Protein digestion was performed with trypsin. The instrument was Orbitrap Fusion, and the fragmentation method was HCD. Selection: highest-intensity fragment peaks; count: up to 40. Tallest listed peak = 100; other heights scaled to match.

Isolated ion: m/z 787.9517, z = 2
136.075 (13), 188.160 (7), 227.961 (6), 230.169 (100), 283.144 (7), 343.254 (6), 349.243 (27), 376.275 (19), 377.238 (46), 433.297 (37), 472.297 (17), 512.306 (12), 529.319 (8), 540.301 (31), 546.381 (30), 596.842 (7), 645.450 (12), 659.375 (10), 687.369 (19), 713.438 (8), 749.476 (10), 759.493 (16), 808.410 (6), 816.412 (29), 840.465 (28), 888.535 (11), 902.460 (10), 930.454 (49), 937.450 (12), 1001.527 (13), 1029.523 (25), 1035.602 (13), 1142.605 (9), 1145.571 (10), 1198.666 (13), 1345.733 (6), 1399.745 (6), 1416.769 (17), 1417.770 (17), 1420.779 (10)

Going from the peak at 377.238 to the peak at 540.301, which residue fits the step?
The gap is 163.063, which matches tyrosine (Y), residue mass 163.063.

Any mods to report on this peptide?
Yes, record a TMT 6/10/11-plex tag on the N-terminus and a TMT 6/10/11-plex tag on K9.

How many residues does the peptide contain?
The peptide has 9 residues.

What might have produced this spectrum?
[TMT6plex]-FYFENVLGK[TMT6plex] (prob. 0.99)

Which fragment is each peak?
{"Imm-Y": 136.08, "cleaved tag": 230.17, "a1": 349.24, "y1": 376.28, "b1": 377.24, "y2": 433.30, "a2": 512.31, "b2": 540.30, "y3": 546.38, "y4": 645.45, "a3": 659.38, "b3": 687.37, "y5": 759.49, "b4": 816.41, "y6": 888.54, "a5": 902.46, "b5": 930.45, "a6": 1001.53, "b6": 1029.52, "y7": 1035.60, "b7": 1142.61, "y8": 1198.67}

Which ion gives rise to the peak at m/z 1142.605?
The ion observed at m/z 1142.605 is b7. It represents the first 7 residues (FYFENVL), charge 1+.